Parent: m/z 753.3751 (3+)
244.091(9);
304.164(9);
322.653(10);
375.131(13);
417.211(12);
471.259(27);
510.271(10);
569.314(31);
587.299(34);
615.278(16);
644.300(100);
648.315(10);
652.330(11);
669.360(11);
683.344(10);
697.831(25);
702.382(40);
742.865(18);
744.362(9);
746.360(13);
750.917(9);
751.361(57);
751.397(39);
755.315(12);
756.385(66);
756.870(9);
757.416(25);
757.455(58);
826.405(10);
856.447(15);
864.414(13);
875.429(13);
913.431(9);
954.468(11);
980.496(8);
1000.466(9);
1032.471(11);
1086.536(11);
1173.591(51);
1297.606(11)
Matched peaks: 644.300 (y(5)) | 322.653 (y(5) 2+) | 856.447 (y(7) +VI) | 510.271 (y(8) 2+ +Y) | 1173.591 (y(10) +PG) | 587.299 (y(10) 2+) | 471.259 (b(4)) | 669.360 (b(6) +PT) | 913.431 (b(8) +PM[Oxidation]) | 1000.466 (y(18)-NH3 2+) | 652.330 (b(6)-NH3) | 417.211 (PGYV internal) | 615.278 (PTPM[Oxidation]AT internal)
Candidates, best first: {"LQQTPTPM[Oxidation]ATPGYVIPEENR": "highly likely"}
Molecular formula: C98H156N26O33S
Error: -0.6 ppm
Backbone bonds with an ion: 7 of 19
Residues the ladder does not order: L1-T4, P5-T6, P7-M8, A9-T10, P11-G12, V14-I15, P16-R20

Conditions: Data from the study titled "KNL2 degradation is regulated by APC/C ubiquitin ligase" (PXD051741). The specimen is from Arabidopsis thaliana. Sample details: extract: IgG bead affinity purification, in-gel tryptic digest. Cleaved with trypsin. What were the spectra measured on? maXis.